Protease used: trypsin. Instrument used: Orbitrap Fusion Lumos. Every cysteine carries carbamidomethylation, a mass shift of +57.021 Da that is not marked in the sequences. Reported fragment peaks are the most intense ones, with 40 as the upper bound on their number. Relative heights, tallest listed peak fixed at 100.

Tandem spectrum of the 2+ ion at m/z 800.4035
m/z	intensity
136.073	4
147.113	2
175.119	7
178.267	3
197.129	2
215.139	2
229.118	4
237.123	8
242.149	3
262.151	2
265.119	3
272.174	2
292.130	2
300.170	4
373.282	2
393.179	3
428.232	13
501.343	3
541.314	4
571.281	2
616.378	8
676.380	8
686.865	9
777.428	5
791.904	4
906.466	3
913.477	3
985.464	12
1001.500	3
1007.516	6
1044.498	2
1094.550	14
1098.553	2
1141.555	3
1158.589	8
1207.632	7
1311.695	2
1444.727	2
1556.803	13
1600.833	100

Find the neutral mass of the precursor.
The calculation (m/z − 1.00728) × 2 returns 1598.792 Da.

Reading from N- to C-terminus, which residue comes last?
Arginine, written R.

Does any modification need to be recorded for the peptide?
Modifications to report: none.

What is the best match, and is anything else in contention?
TYQLSTETPFGISR
Chance of being right: 99%

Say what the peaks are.
y1	175.119
y2	262.151
y6	676.380
y7	777.428
y8	906.466
y9	1007.516
y10	1094.550
y11	1207.632
b2	265.119
b3	393.179
a2	237.123
Imm-Y	136.073